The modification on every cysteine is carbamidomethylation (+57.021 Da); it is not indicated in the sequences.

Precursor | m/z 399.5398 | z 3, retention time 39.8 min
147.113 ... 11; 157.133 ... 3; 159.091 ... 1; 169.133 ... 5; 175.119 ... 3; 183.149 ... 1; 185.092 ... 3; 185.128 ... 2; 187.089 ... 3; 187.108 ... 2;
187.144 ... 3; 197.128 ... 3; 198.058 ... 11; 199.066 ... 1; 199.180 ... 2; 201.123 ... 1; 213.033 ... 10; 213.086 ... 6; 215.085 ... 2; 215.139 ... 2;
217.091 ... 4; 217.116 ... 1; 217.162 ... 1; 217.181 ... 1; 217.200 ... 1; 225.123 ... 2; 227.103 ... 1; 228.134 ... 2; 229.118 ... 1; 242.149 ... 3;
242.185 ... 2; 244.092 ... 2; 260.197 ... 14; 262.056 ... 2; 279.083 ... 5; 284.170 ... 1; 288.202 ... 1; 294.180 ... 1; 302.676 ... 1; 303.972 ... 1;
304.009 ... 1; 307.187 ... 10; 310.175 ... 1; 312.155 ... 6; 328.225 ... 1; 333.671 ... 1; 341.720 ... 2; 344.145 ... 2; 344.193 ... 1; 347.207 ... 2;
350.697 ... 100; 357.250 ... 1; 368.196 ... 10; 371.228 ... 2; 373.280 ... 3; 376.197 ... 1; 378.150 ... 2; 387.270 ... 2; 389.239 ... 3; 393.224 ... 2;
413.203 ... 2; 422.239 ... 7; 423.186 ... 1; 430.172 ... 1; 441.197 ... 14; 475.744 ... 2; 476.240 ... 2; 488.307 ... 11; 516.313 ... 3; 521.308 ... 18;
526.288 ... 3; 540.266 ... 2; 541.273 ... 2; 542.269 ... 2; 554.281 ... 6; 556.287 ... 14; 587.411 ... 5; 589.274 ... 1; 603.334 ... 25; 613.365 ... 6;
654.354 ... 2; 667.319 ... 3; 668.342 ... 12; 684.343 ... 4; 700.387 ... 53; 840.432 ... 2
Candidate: LDQWLEQHK
Assignment confidence: 90%
Mods: none
Formula: C54H81N15O16
Error: -0.8 ppm
Protein: NmrA-like family domain-containing protein 1 (NMRAL1, Q0VCN1)
Location: 285-293
Fragment annotation: 147.113 (y1); 840.432 (y6); 541.273 (y4); 476.240 (y7-17^2+); 654.354 (y5); 542.269 (y8^2+); 475.744 (y7-18^2+); 201.123 (a2); 284.170 (y2); 229.118 (b2); 159.091 (imm. W)
Further peaks fit a co-eluting peptide: VPDVELK (2+), giving 197.128 (b2); 260.197 (y2); 312.155 (b3); 389.239 (y3); 488.307 (y4); 540.266 (b5); 603.334 (y5); 700.387 (y6)

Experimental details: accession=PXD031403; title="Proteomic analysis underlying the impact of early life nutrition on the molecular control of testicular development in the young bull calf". The sample comes from Bos taurus. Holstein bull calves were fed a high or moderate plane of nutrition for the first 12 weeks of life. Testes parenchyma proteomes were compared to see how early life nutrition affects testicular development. The sample was digested using trypsin. Instrument used: Q Exactive. Fragmentation used: HCD.